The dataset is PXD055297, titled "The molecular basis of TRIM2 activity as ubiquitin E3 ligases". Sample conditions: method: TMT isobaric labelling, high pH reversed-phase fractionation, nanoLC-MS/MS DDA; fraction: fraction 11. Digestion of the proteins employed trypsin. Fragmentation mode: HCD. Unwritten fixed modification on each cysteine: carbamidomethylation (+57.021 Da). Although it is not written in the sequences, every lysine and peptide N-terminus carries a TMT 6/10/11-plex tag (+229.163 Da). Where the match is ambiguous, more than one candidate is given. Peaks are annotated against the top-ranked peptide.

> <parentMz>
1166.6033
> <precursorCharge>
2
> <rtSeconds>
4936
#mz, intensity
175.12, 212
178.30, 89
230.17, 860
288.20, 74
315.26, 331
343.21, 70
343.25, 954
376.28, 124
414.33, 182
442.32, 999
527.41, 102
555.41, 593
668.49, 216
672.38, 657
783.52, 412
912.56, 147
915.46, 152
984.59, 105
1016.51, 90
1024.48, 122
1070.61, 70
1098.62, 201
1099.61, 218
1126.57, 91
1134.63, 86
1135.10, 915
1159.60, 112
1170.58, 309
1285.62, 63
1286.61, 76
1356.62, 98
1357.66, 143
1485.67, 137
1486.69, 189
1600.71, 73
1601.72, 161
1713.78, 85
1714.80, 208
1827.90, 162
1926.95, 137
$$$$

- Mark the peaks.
  175.12  y1
288.20  y2
672.38  y6
915.46  y8
1016.51  y9
343.25  b1
442.32  b2
555.41  b3
668.49  b4
783.52  b5
912.56  b6
1098.62  b8
1170.58  y11-CH4SO
1600.71  y15-CH4SO
315.26  a1
414.33  a2
527.41  a3
230.17  tag ion

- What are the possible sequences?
  LVILDEADAM[Oxidation]TQDAQNALR
Confidence in the match: secure, 99%